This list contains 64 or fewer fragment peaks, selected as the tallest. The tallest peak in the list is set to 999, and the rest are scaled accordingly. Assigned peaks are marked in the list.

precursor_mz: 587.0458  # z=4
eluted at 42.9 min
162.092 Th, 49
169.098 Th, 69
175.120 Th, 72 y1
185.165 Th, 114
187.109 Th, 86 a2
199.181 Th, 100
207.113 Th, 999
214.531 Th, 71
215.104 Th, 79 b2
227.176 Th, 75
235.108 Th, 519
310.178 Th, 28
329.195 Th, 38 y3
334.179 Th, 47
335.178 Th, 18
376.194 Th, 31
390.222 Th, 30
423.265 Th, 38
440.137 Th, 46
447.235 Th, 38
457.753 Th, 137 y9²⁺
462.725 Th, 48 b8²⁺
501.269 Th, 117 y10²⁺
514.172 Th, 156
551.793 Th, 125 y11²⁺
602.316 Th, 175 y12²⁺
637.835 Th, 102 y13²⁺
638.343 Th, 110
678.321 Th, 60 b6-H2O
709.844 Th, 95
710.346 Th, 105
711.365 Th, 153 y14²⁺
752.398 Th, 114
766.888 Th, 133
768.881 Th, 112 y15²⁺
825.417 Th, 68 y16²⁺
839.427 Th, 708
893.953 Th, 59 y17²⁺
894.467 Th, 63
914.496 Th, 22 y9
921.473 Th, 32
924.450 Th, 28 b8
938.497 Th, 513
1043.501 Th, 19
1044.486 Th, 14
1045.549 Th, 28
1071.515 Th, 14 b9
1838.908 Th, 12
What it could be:
* VDSEKHIDFATTSPFGGARPGR [almost certain, 99%]
Chemical formula: C102H157N31O33
Precursor error: -0.8 ppm
Share of listed intensity explained: 25%
Backbone bonds with an ion: 12 of 21
Source protein: 40S ribosomal protein S9, putative (PF3D7_0520000, Q8I3R0)
Protein positions: 150-171
Species: Plasmodium falciparum
Measured neutral mass: 2344.154 Da
Order not shown by the fragments: V1-D2, S3-K5, P14-R19, P20-G21

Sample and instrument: The sample was prepared from Plasmodium falciparum 3D7. Conditions of this sample: strain: 3D7. Proteins were cut into peptides with trypsin. Fragment spectra were generated by HCD and measured on Q Exactive HF-X.